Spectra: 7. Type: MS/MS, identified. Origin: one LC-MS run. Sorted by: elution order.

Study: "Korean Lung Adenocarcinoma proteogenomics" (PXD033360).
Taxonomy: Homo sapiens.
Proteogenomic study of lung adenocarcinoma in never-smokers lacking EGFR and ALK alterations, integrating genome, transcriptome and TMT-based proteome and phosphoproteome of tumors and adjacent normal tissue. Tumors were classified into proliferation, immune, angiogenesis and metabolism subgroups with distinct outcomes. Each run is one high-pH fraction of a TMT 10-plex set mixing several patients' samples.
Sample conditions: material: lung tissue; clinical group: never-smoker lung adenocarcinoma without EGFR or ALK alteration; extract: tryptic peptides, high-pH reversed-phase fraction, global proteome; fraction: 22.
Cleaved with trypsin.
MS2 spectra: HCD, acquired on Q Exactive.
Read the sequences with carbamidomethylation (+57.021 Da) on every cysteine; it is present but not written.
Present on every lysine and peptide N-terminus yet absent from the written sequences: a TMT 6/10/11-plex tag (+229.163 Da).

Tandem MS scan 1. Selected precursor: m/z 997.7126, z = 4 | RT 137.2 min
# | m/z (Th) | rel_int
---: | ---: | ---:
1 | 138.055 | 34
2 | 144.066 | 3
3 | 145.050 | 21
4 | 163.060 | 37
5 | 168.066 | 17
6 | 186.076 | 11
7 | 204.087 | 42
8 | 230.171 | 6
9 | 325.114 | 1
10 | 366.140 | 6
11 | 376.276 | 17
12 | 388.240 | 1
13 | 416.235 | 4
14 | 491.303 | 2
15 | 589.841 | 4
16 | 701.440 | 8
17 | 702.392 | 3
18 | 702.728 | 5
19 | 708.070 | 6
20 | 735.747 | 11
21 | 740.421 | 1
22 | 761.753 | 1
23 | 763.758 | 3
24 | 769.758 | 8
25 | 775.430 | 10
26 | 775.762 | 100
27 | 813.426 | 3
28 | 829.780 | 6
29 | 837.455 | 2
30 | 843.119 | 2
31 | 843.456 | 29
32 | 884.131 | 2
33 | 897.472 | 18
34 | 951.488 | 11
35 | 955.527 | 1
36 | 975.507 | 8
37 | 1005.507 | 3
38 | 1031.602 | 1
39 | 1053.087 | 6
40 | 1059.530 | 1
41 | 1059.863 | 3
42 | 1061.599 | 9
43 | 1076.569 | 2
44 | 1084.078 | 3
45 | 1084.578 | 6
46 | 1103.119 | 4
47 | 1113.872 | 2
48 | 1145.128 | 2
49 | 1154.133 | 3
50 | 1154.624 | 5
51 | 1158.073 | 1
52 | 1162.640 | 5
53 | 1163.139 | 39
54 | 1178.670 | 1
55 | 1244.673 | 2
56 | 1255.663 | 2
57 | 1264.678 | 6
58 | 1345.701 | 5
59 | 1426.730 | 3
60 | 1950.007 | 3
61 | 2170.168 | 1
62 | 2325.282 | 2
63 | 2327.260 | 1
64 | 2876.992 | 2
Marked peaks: 376.276 y1 +K, 491.303 y2 +D, 701.440 y4 +PI, 1031.602 y7 +SSR, 1178.670 y8 +F, 589.841 y8++, 740.421 y11++ +TSI, 416.235 b2 +GE, 813.426 b6-H2O, 388.240 a2, 138.055 HexNAc fragment, 144.066 HexNAc fragment, 168.066 HexNAc-2H2O, 186.076 HexNAc-H2O, 204.087 HexNAc, 366.140 HexHexNAc, 708.070 Y0+++, 775.762 Y1+++, 843.456 Y2+++, 897.472 Y3+++, 951.488 Y4+++, 1005.507 Y5+++, 1061.599 Y0++, 1163.139 Y1++, 1264.678 Y2++, 1345.701 Y3++, 1426.730 Y4++, 2325.282 Y1, 230.171 tag ion
Sequence: GELN[Glycan:HexNAc2Hex9]TSIFSSRPIDK at M+1 (fairly confident)
Backbone bonds with an ion: 7 of 14 | Observed mass: 3986.821 Da (M+1 peak) | Order not shown by the fragments: G1-E2, L3-N4, T5-I7, S9-R11, P12-I13

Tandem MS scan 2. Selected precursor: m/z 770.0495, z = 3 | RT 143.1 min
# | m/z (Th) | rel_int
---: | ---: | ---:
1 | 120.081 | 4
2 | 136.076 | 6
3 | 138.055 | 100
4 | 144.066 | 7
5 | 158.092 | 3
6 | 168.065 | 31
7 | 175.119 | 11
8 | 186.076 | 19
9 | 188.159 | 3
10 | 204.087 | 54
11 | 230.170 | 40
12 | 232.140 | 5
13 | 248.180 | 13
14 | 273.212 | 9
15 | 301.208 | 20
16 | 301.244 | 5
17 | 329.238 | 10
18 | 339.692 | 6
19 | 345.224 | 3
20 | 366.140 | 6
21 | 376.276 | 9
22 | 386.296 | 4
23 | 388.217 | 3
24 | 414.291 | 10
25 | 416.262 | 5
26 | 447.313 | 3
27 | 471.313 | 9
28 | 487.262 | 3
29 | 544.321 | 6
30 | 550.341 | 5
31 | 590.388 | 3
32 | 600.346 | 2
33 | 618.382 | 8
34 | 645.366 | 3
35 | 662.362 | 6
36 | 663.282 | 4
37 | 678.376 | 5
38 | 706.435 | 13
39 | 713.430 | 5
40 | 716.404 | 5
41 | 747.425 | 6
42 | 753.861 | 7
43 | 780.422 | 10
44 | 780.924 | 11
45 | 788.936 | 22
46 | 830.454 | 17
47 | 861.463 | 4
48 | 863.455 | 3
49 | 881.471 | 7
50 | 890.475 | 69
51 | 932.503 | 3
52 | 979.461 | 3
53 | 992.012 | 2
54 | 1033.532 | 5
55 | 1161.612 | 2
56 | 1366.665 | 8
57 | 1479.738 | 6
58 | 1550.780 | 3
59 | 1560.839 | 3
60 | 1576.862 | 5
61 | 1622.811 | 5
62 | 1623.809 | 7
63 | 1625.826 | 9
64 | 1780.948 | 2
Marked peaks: 175.119 y1 +R, 232.140 y2 +G, 345.224 y3 +L, 416.262 y4 +A, 544.321 y5 +Q, 645.366 y6 +T, 716.404 y7 +A, 830.454 y8 +N, 301.208 b1 +A, 414.291 b2 +L, 471.313 b3 +G, 618.382 b4 +F, 747.425 b5 +E, 861.463 b6 +N, 932.503 b7 +A, 1161.612 b9 +TQ, 158.092 y1-NH3, 273.212 a1, 386.296 a2, 590.388 a4, 138.055 HexNAc fragment, 144.066 HexNAc fragment, 168.065 HexNAc-2H2O, 186.076 HexNAc-H2O, 204.087 HexNAc, 366.140 HexHexNAc, 788.936 Y0++, 890.475 Y1++, 992.012 Y2++, 1576.862 Y0, 120.081 F immonium, 230.170 tag ion
Sequence: ALGFEN[Glycan:HexNAc2Hex2]ATQALGR at M+1 (fairly confident)
Backbone bonds with an ion: 12 of 12 | Observed mass: 2307.127 Da (M+1 peak) | Order not shown by the fragments: none

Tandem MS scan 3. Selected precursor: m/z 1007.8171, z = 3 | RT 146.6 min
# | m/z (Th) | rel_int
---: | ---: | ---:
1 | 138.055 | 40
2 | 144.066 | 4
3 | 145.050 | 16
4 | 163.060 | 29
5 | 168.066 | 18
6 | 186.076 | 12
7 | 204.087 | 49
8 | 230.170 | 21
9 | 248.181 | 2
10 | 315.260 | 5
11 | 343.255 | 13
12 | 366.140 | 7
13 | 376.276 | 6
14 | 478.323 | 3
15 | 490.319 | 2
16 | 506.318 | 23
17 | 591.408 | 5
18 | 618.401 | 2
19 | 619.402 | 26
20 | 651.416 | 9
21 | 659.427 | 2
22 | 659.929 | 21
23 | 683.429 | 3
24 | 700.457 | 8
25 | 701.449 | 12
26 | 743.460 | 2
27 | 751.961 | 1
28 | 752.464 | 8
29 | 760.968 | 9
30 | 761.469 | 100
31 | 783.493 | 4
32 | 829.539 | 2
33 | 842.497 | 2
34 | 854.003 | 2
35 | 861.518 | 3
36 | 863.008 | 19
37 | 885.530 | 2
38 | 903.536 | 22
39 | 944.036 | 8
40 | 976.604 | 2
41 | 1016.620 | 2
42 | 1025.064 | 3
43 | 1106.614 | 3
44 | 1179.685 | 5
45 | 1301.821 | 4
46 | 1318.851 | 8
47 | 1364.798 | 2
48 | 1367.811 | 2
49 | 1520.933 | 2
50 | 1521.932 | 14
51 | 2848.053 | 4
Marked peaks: 376.276 y1 +K, 490.319 y2 +N, 700.457 y4 +PL, 976.604 y6 +YI, 343.255 b1 +I, 506.318 b2 +Y, 619.402 b3 +I, 829.539 b5 +PL, 683.429 y4-NH3, 315.260 a1, 478.323 a2, 591.408 a3, 138.055 HexNAc fragment, 144.066 HexNAc fragment, 168.066 HexNAc-2H2O, 186.076 HexNAc-H2O, 204.087 HexNAc, 366.140 HexHexNAc, 659.929 Y0++, 761.469 Y1++, 863.008 Y2++, 944.036 Y3++, 1025.064 Y4++, 1318.851 Y0, 1521.932 Y1, 230.170 tag ion
Sequence: IYIPLN[Glycan:HexNAc2Hex8]K (fairly confident)
Backbone bonds with an ion: 5 of 6 | Observed mass: 3020.429 Da | Order not shown by the fragments: P4-L5

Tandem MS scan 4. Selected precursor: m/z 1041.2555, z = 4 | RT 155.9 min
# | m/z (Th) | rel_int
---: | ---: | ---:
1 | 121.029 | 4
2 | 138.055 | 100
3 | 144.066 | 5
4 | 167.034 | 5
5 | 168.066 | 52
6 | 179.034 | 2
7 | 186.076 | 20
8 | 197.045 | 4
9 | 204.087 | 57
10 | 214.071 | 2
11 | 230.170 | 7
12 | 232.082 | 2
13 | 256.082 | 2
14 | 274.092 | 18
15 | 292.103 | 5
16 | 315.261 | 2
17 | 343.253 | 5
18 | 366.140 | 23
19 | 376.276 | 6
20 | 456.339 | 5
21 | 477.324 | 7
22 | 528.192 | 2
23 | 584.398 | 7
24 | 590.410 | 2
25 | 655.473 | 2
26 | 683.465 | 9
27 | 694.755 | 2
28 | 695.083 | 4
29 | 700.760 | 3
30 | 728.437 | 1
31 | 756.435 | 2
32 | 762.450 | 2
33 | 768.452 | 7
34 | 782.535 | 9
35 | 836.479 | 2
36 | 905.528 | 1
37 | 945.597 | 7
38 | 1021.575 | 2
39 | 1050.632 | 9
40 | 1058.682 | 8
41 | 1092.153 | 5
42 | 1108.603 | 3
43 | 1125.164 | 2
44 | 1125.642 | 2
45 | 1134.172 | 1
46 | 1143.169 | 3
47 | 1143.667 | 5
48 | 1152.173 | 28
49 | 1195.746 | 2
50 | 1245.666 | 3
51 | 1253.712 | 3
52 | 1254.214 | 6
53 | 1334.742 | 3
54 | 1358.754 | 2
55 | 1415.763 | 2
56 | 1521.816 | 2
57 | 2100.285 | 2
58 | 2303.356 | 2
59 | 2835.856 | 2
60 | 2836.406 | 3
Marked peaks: 376.276 y1 +K, 477.324 y2 +T, 590.410 y3 +I, 905.528 y6 +SNN, 343.253 b1 +L, 456.339 b2 +L, 584.398 b3 +Q, 683.465 b4 +V, 782.535 b5 +V, 945.597 b6 +Y, 1058.682 b7 +L, 1195.746 b8 +H, 315.261 a1, 655.473 a4, 138.055 HexNAc fragment, 144.066 HexNAc fragment, 168.066 HexNAc-2H2O, 186.076 HexNAc-H2O, 204.087 HexNAc, 366.140 HexHexNAc, 528.192 Hex2HexNAc, 700.760 Y0+++, 768.452 Y1+++, 1050.632 Y0++, 1152.173 Y1++, 1253.712 Y2++, 1334.742 Y3++, 1415.763 Y4++, 2303.356 Y1, 230.170 tag ion, 1254.214 Y2++ 13C
Sequence: LLQVVYLHSNNITK carrying about 2061 Da of N-glycan of unsettled composition, taking the precursor as the M+1 isotope peak (fairly confident)
Observed mass: 4160.993 Da

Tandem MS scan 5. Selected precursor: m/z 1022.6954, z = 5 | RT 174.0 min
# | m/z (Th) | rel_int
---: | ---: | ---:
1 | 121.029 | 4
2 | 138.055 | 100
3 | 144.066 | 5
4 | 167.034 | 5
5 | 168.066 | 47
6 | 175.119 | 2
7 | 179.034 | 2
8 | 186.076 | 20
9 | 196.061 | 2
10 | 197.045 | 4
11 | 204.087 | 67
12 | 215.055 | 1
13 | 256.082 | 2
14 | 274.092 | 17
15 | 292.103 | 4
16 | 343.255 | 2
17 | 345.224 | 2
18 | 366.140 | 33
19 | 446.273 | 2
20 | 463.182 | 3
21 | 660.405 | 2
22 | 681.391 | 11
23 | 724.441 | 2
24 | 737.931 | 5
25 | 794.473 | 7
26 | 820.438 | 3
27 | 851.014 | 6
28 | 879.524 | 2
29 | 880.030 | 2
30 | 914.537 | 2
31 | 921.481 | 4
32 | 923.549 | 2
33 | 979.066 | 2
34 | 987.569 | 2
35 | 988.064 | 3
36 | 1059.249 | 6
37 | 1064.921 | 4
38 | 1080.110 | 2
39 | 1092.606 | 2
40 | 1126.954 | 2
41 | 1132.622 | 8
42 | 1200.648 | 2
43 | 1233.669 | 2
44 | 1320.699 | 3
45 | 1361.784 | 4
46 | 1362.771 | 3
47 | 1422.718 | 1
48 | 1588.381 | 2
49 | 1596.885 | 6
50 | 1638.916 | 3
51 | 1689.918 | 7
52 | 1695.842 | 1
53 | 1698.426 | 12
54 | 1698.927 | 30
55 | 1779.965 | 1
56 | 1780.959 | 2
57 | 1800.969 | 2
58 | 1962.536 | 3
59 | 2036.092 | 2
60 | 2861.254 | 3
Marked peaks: 175.119 y1 +R, 345.224 y3 +GL, 446.273 y4 +T, 660.405 y6 +TL, 820.438 y7 +C, 921.481 y8 +T, 343.255 b1 +L, 1361.784 b10, 681.391 b10++, 737.931 b11++ +L, 794.473 b12++ +L, 851.014 b13++ +L, 879.524 b14++ +G, 987.569 b16++ +SE, 1080.110 b18++ +AN, 914.537 b15-NH3++, 979.066 b16-NH3++, 138.055 HexNAc fragment, 144.066 HexNAc fragment, 168.066 HexNAc-2H2O, 186.076 HexNAc-H2O, 204.087 HexNAc, 366.140 HexHexNAc, 1064.921 Y0+++, 1132.622 Y1+++, 1596.885 Y0++, 1698.426 Y1++, 880.030 b14++ 13C, 988.064 b16++ 13C, 1698.927 Y1++ 13C
Sequence: LSLHRPALEDLLLGSEANLTCTLTGLR plus an N-glycan near 1915 Da; its composition is open, taking the precursor as the M+2 isotope peak (fairly confident)
Observed mass: 5108.441 Da

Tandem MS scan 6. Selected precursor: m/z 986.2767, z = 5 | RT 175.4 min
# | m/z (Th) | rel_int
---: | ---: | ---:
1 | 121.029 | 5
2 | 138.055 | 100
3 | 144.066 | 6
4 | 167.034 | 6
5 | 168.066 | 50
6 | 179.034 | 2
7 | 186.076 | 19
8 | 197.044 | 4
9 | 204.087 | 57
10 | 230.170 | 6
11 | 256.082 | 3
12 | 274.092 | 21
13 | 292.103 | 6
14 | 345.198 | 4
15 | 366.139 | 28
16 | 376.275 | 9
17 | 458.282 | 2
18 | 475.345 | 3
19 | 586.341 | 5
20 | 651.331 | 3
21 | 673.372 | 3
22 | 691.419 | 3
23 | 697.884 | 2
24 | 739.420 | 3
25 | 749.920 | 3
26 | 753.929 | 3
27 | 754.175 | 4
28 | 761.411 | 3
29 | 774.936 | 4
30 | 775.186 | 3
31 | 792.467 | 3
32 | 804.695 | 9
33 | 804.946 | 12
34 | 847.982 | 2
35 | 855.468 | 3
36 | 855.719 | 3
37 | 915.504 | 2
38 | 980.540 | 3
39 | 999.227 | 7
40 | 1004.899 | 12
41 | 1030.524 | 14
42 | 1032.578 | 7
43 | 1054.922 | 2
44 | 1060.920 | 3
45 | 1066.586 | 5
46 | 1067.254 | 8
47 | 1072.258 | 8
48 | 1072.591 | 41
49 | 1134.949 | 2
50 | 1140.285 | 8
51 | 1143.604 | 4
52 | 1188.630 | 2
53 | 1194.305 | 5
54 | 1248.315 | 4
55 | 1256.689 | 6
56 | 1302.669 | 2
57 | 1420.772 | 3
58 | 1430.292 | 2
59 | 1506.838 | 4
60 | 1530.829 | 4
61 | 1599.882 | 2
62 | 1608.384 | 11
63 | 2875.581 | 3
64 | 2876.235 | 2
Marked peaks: 376.275 y1 +K, 475.345 y2 +V, 691.419 y4 +SE, 792.467 y5 +T, 345.198 b1 +D, 458.282 b2 +L, 586.341 b3 +Q, 673.372 b4 +S, 915.504 b6 +LE, 1030.524 b7 +D, 1143.604 b8 +I, 1256.689 b9 +L, 761.411 b11++ +HQ, 138.055 HexNAc fragment, 144.066 HexNAc fragment, 168.066 HexNAc-2H2O, 186.076 HexNAc-H2O, 204.087 HexNAc, 274.092 NeuAc-H2O, 292.103 NeuAc, 366.139 HexHexNAc, 753.929 Y0++++, 804.695 Y1++++, 855.468 Y2++++, 1004.899 Y0+++, 1072.591 Y1+++, 1140.285 Y2+++, 1194.305 Y3+++, 1248.315 Y4+++, 1506.838 Y0++, 1608.384 Y1++, 230.170 tag ion, 754.175 Y0++++ 13C, 804.946 Y1++++ 13C, 855.719 Y2++++ 13C
Sequence: DLQSLEDILHQVEN[Glycan:HexNAc4Hex5NeuAc1]KTSEVK at M+1 (fairly confident)
Backbone bonds with an ion: 13 of 19 | Observed mass: 4926.347 Da (M+1 peak) | Order not shown by the fragments: L5-E6, H10-Q11, V12-K15, S17-E18

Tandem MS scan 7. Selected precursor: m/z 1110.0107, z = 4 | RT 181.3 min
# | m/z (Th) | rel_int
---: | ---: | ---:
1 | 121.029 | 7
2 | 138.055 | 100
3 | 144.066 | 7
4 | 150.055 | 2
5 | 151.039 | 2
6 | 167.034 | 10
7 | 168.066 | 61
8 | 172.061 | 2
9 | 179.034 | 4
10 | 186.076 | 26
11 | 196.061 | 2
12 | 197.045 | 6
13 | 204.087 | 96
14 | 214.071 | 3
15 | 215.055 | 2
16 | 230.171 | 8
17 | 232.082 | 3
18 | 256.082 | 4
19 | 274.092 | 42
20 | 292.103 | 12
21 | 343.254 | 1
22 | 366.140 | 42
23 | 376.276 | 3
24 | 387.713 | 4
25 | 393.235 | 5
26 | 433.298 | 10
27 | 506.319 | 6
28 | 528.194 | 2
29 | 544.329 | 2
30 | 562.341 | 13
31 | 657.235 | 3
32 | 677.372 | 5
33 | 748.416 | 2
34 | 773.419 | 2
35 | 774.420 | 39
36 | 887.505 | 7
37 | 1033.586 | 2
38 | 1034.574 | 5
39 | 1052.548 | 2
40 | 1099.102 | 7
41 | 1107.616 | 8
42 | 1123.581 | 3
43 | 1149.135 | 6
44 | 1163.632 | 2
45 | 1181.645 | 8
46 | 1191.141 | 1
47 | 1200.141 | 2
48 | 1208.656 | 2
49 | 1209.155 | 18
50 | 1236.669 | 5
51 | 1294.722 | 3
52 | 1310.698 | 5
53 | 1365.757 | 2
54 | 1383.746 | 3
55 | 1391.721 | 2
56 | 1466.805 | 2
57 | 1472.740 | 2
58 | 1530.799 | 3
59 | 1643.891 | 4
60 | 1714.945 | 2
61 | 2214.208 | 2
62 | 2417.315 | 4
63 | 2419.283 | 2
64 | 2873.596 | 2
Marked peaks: 376.276 y1 +K, 433.298 y2 +G, 562.341 y3 +E, 774.420 y5 +PD, 387.713 y5++, 887.505 y6 +L, 1034.574 y7 +F, 1181.645 y8 +F, 1294.722 y9 +I, 1365.757 y10 +A, 1466.805 y11 +T, 393.235 b1 +Y, 506.319 b2 +L, 748.416 b5 +GNA, 1033.586 b8 +TAI, 544.329 y3-H2O, 1163.632 b9-NH3, 1310.698 b10-NH3, 138.055 HexNAc fragment, 144.066 HexNAc fragment, 168.066 HexNAc-2H2O, 186.076 HexNAc-H2O, 204.087 HexNAc, 366.140 HexHexNAc, 528.194 Hex2HexNAc, 1107.616 Y0++, 1209.155 Y1++, 1391.721 Y3++, 1472.740 Y4++, 2214.208 Y0, 2417.315 Y1, 230.171 tag ion
Sequence: YLGNATAIFFLPDEGK, glycosylated (about 2223 Da of glycan, composition uncertain) (fairly confident)
Observed mass: 4436.014 Da